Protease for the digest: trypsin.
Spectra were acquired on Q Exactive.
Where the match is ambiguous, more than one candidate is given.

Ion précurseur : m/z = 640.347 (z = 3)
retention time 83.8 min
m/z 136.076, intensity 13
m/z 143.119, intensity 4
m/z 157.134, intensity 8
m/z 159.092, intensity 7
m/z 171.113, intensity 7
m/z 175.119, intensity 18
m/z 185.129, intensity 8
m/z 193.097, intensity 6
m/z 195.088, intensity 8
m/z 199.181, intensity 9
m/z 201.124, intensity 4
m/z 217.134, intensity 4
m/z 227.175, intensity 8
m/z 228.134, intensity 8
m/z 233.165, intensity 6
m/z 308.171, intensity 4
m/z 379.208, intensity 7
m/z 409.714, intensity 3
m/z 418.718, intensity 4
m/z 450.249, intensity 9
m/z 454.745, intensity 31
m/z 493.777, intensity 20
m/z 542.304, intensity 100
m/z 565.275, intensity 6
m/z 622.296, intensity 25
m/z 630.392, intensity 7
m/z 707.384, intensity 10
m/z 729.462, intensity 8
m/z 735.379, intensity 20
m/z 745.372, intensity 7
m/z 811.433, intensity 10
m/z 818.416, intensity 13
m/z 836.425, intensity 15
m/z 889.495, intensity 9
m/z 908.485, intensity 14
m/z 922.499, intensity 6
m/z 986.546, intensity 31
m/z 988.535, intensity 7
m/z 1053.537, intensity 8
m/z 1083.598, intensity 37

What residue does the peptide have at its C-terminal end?
Arginine, i.e. R.

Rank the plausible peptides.
- HGLAADGLTPPC(cam)NLTLLR (confidence 0.99)

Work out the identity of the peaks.
int GL-28 (143.119), int LA-28 (157.134), int GL (171.113), y(1) (175.119), int LA (185.129), b(2) (195.088), int LL-28 (199.181), int LL (227.175), int NL (228.134), b(3) (308.171), b(4) (379.208), b(9)-18^2 (409.714), b(9)^2 (418.718), b(5) (450.249), y(8)^2 (493.777), y(9)^2 (542.304), b(6) (565.275), b(7) (622.296), a(8) (707.384), y(6) (729.462), b(8) (735.379), b(9)-18 (818.416), b(9) (836.425), y(7) (889.495), y(8) (986.546), y(9) (1083.598)

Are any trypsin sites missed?
The peptide contains none.

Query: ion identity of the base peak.
You are looking at y(9)^2 at m/z 542.304, which corresponds to the last 9 residues (PPCNLTLLR), charge 2+.

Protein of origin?
Beta-lactamase domain protein (Pden_4159, A1B9M9), residues 67 to 84.

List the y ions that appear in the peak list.
y1, y6, y7, y8 and y9.